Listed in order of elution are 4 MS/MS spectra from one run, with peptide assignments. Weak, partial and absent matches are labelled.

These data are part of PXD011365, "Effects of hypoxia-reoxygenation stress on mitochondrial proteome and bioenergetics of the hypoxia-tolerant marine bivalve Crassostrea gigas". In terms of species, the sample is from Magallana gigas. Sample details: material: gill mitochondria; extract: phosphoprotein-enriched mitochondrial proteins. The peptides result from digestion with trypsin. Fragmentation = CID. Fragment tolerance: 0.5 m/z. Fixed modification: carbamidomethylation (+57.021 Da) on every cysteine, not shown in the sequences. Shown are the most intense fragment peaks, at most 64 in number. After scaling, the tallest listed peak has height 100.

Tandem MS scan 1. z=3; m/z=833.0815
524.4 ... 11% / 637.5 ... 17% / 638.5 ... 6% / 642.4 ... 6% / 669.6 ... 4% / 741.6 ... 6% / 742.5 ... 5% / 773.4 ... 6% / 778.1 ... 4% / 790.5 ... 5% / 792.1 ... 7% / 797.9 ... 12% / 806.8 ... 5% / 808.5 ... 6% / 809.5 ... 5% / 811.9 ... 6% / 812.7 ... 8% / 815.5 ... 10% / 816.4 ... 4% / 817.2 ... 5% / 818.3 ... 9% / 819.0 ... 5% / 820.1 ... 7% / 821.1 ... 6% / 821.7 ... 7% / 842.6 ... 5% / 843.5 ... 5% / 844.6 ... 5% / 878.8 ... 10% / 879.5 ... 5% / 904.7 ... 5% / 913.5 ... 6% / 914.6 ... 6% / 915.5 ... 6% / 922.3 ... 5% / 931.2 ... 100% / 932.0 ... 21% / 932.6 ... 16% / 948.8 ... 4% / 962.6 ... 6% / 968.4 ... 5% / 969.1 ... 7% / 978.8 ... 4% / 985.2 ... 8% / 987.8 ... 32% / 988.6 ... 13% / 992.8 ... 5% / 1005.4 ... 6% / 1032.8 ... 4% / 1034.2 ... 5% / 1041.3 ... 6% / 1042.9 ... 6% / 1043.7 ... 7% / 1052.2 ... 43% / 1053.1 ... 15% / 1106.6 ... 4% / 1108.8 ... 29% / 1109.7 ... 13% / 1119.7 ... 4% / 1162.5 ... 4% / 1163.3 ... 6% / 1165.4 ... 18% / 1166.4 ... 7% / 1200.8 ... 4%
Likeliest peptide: PALLEIPAVAEFSTGEVMGHSADR
Chance of being right: 0.90
Not ruled out: none
Bond coverage: 9 of 23
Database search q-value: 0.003
Precursor neutral mass: 2496.223 Da
Ions assigned:
524.4 ... 11% [b(5)] / 637.5 ... 17% [b(6)] / 638.5 ... 6% [b(6) M+1] / 642.4 ... 6% [y(6)] / 669.6 ... 4% [?] / 741.6 ... 6% [?] / 742.5 ... 5% [?] / 773.4 ... 6% [y(7)] / 778.1 ... 4% [?] / 790.5 ... 5% [?] / 792.1 ... 7% [?] / 797.9 ... 12% [?] / 806.8 ... 5% [?] / 808.5 ... 6% [?] / 809.5 ... 5% [?] / 811.9 ... 6% [?] / 812.7 ... 8% [?] / 815.5 ... 10% [?] / 816.4 ... 4% [?] / 817.2 ... 5% [?] / 818.3 ... 9% [?] / 819.0 ... 5% [?] / 820.1 ... 7% [?] / 821.1 ... 6% [?] / 821.7 ... 7% [?] / 842.6 ... 5% [?] / 843.5 ... 5% [?] / 844.6 ... 5% [?] / 878.8 ... 10% [?] / 879.5 ... 5% [?] / 904.7 ... 5% [b(9)] / 913.5 ... 6% [?] / 914.6 ... 6% [?] / 915.5 ... 6% [?] / 922.3 ... 5% [?] / 931.2 ... 100% [y(18) 2+] / 932.0 ... 21% [?] / 932.6 ... 16% [?] / 948.8 ... 4% [?] / 962.6 ... 6% [?] / 968.4 ... 5% [?] / 969.1 ... 7% [?] / 978.8 ... 4% [?] / 985.2 ... 8% [?] / 987.8 ... 32% [y(19) 2+] / 988.6 ... 13% [?] / 992.8 ... 5% [?] / 1005.4 ... 6% [?] / 1032.8 ... 4% [?] / 1034.2 ... 5% [?] / 1041.3 ... 6% [?] / 1042.9 ... 6% [?] / 1043.7 ... 7% [?] / 1052.2 ... 43% [y(20) 2+] / 1053.1 ... 15% [?] / 1106.6 ... 4% [?] / 1108.8 ... 29% [y(21) 2+] / 1109.7 ... 13% [?] / 1119.7 ... 4% [?] / 1162.5 ... 4% [?] / 1163.3 ... 6% [?] / 1165.4 ... 18% [y(22) 2+] / 1166.4 ... 7% [?] / 1200.8 ... 4% [y(23) 2+]

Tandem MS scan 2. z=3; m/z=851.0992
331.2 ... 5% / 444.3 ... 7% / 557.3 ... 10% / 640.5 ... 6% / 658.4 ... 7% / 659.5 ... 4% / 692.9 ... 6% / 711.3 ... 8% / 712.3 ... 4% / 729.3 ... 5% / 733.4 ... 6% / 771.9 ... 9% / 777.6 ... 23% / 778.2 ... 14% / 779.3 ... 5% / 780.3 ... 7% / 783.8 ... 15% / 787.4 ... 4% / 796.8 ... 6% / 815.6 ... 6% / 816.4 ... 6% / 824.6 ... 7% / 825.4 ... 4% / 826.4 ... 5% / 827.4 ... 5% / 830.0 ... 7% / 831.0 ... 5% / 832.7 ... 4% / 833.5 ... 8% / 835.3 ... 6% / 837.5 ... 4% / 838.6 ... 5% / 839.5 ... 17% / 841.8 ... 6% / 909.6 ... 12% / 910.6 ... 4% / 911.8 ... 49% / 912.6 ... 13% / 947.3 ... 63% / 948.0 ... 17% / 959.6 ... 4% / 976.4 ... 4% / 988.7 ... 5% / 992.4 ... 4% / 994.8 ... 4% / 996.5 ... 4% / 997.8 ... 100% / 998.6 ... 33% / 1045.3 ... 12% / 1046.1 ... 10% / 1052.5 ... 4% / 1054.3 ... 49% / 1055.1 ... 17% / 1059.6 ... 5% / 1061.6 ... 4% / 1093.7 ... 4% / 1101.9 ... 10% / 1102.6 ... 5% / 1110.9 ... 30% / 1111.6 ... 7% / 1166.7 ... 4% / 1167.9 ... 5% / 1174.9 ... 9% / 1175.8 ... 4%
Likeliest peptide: AMQLLTANPLIDGHN(+0.98)DLPWQFR
Chance of being right: 0.65
Not ruled out: AMQLLTANPLIDGHNDLPWQFR picked at isotope +1, 0.20
Deamidation and a 13C precursor both add about 1 Da.
Taxon: Magallana gigas
Precursor neutral mass: 2550.276 Da
Ions assigned (best match):
331.2 ... 5% [b(3)] / 444.3 ... 7% [b(4)] / 557.3 ... 10% [b(5)] / 640.5 ... 6% [?] / 658.4 ... 7% [b(6)] / 659.5 ... 4% [b(6) M+1] / 692.9 ... 6% [?] / 711.3 ... 8% [?] / 712.3 ... 4% [?] / 729.3 ... 5% [b(7)] / 733.4 ... 6% [y(5)] / 771.9 ... 9% [?] / 777.6 ... 23% [?] / 778.2 ... 14% [?] / 779.3 ... 5% [?] / 780.3 ... 7% [?] / 783.8 ... 15% [y(20) 3+] / 787.4 ... 4% [?] / 796.8 ... 6% [?] / 815.6 ... 6% [?] / 816.4 ... 6% [?] / 824.6 ... 7% [?] / 825.4 ... 4% [?] / 826.4 ... 5% [b(8)-NH3] / 827.4 ... 5% [?] / 830.0 ... 7% [?] / 831.0 ... 5% [?] / 832.7 ... 4% [?] / 833.5 ... 8% [?] / 835.3 ... 6% [?] / 837.5 ... 4% [?] / 838.6 ... 5% [?] / 839.5 ... 17% [?] / 841.8 ... 6% [?] / 909.6 ... 12% [?] / 910.6 ... 4% [?] / 911.8 ... 49% [y(15) 2+] / 912.6 ... 13% [?] / 947.3 ... 63% [y(16) 2+] / 948.0 ... 17% [?] / 959.6 ... 4% [?] / 976.4 ... 4% [?] / 988.7 ... 5% [?] / 992.4 ... 4% [?] / 994.8 ... 4% [?] / 996.5 ... 4% [?] / 997.8 ... 100% [y(17) 2+] / 998.6 ... 33% [?] / 1045.3 ... 12% [?] / 1046.1 ... 10% [?] / 1052.5 ... 4% [?] / 1054.3 ... 49% [y(18) 2+] / 1055.1 ... 17% [?] / 1059.6 ... 5% [?] / 1061.6 ... 4% [?] / 1093.7 ... 4% [?] / 1101.9 ... 10% [?] / 1102.6 ... 5% [?] / 1110.9 ... 30% [y(19) 2+] / 1111.6 ... 7% [?] / 1166.7 ... 4% [b(11)] / 1167.9 ... 5% [?] / 1174.9 ... 9% [y(20) 2+] / 1175.8 ... 4% [?]

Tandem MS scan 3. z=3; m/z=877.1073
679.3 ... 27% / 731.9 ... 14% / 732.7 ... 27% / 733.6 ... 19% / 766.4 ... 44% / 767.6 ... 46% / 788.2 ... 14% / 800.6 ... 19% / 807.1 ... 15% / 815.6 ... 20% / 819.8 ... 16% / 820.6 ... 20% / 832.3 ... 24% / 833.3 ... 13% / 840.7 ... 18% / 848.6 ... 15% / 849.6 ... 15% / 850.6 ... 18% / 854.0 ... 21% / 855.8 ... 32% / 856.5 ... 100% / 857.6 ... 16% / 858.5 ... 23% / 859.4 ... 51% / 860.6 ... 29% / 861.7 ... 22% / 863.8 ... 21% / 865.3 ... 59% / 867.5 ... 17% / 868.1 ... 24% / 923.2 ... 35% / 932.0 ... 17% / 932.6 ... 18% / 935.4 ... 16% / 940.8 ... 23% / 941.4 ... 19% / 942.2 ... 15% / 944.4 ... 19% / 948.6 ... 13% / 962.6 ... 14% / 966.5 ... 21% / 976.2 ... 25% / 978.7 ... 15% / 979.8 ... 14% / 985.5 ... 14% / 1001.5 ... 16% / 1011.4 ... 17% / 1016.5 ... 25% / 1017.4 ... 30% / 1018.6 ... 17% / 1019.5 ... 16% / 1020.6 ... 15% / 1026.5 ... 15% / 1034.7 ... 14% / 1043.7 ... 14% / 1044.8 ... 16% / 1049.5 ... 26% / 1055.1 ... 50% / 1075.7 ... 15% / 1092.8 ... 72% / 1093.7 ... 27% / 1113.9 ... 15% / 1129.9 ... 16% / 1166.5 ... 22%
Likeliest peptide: YLADARPMVFQGLAETVSFEDLR picked at isotope +1
Chance of being right: 0.85
Not ruled out: YLADARPMVFQ(+0.98)GLAETVSFEDLR, 0.10
Deamidation and a 13C precursor both add about 1 Da.
Bond coverage: 8 of 22
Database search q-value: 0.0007
Precursor neutral mass: 2628.300 Da (M+1 peak)
Ions assigned (best match):
679.3 ... 27% [y(5)] / 731.9 ... 14% [b(13) 2+] / 732.7 ... 27% [?] / 733.6 ... 19% [?] / 766.4 ... 44% [y(6)] / 767.6 ... 46% [b(14) 2+] / 788.2 ... 14% [?] / 800.6 ... 19% [?] / 807.1 ... 15% [?] / 815.6 ... 20% [?] / 819.8 ... 16% [?] / 820.6 ... 20% [?] / 832.3 ... 24% [?] / 833.3 ... 13% [?] / 840.7 ... 18% [?] / 848.6 ... 15% [?] / 849.6 ... 15% [?] / 850.6 ... 18% [?] / 854.0 ... 21% [?] / 855.8 ... 32% [y(15) 2+] / 856.5 ... 100% [?] / 857.6 ... 16% [?] / 858.5 ... 23% [?] / 859.4 ... 51% [?] / 860.6 ... 29% [?] / 861.7 ... 22% [?] / 863.8 ... 21% [?] / 865.3 ... 59% [y(7)] / 867.5 ... 17% [?] / 868.1 ... 24% [?] / 923.2 ... 35% [?] / 932.0 ... 17% [b(17) 2+] / 932.6 ... 18% [?] / 935.4 ... 16% [?] / 940.8 ... 23% [?] / 941.4 ... 19% [?] / 942.2 ... 15% [?] / 944.4 ... 19% [?] / 948.6 ... 13% [?] / 962.6 ... 14% [?] / 966.5 ... 21% [y(8)] / 976.2 ... 25% [?] / 978.7 ... 15% [?] / 979.8 ... 14% [?] / 985.5 ... 14% [?] / 1001.5 ... 16% [?] / 1011.4 ... 17% [?] / 1016.5 ... 25% [?] / 1017.4 ... 30% [b(9)] / 1018.6 ... 17% [?] / 1019.5 ... 16% [?] / 1020.6 ... 15% [?] / 1026.5 ... 15% [?] / 1034.7 ... 14% [?] / 1043.7 ... 14% [?] / 1044.8 ... 16% [?] / 1049.5 ... 26% [?] / 1055.1 ... 50% [?] / 1075.7 ... 15% [?] / 1092.8 ... 72% [?] / 1093.7 ... 27% [?] / 1113.9 ... 15% [?] / 1129.9 ... 16% [?] / 1166.5 ... 22% [y(10)]

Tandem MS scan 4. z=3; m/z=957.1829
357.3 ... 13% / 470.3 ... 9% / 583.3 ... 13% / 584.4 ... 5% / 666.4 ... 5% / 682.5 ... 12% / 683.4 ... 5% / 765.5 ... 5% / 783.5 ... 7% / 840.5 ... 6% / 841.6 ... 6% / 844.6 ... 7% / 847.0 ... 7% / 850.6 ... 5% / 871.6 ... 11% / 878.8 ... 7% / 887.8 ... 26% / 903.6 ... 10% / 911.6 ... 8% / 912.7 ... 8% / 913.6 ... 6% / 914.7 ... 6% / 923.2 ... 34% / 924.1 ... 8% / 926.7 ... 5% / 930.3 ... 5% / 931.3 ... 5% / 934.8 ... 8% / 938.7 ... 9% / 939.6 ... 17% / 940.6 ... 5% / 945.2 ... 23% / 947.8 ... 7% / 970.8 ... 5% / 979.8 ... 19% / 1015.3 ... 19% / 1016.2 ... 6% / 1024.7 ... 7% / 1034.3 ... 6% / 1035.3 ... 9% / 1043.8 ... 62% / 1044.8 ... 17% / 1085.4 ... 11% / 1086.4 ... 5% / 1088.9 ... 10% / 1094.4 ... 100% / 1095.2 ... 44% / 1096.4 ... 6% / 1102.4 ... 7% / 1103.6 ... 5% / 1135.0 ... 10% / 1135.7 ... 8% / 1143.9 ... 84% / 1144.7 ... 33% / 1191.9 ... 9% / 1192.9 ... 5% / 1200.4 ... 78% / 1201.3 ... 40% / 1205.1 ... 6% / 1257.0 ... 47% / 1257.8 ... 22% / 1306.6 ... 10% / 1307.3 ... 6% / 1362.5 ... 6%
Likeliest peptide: CPVLLVTGALASFNHTVHTLAGFMLAK picked at isotope +1
Chance of being right: 0.80
Not ruled out: CPVLLVTGALASFN(+0.98)HTVHTLAGFMLAK, 0.20
Deamidation and a 13C precursor both add about 1 Da.
Precursor neutral mass: 2868.527 Da (M+1 peak)
Ions assigned (best match):
357.3 ... 13% [b(3)] / 470.3 ... 9% [b(4)] / 583.3 ... 13% [b(5)] / 584.4 ... 5% [b(5) M+1] / 666.4 ... 5% [y(6)] / 682.5 ... 12% [b(6)] / 683.4 ... 5% [b(6) M+1] / 765.5 ... 5% [b(7)-H2O] / 783.5 ... 7% [b(7)] / 840.5 ... 6% [b(8)] / 841.6 ... 6% [?] / 844.6 ... 7% [?] / 847.0 ... 7% [?] / 850.6 ... 5% [y(8)] / 871.6 ... 11% [y(25) 3+] / 878.8 ... 7% [?] / 887.8 ... 26% [y(16) 2+] / 903.6 ... 10% [y(26) 3+] / 911.6 ... 8% [b(9)] / 912.7 ... 8% [?] / 913.6 ... 6% [?] / 914.7 ... 6% [?] / 923.2 ... 34% [y(17) 2+] / 924.1 ... 8% [?] / 926.7 ... 5% [?] / 930.3 ... 5% [?] / 931.3 ... 5% [?] / 934.8 ... 8% [?] / 938.7 ... 9% [?] / 939.6 ... 17% [?] / 940.6 ... 5% [?] / 945.2 ... 23% [?] / 947.8 ... 7% [?] / 970.8 ... 5% [?] / 979.8 ... 19% [y(18) 2+] / 1015.3 ... 19% [y(19) 2+] / 1016.2 ... 6% [?] / 1024.7 ... 7% [b(10)] / 1034.3 ... 6% [?] / 1035.3 ... 9% [?] / 1043.8 ... 62% [y(20) 2+] / 1044.8 ... 17% [?] / 1085.4 ... 11% [y(21)-H2O 2+] / 1086.4 ... 5% [?] / 1088.9 ... 10% [y(10)] / 1094.4 ... 100% [y(21) 2+] / 1095.2 ... 44% [?] / 1096.4 ... 6% [?] / 1102.4 ... 7% [b(21) 2+] / 1103.6 ... 5% [?] / 1135.0 ... 10% [y(22)-H2O 2+] / 1135.7 ... 8% [?] / 1143.9 ... 84% [y(22) 2+] / 1144.7 ... 33% [?] / 1191.9 ... 9% [?] / 1192.9 ... 5% [?] / 1200.4 ... 78% [y(23) 2+] / 1201.3 ... 40% [?] / 1205.1 ... 6% [?] / 1257.0 ... 47% [y(24) 2+] / 1257.8 ... 22% [?] / 1306.6 ... 10% [y(25) 2+] / 1307.3 ... 6% [?] / 1362.5 ... 6% [?]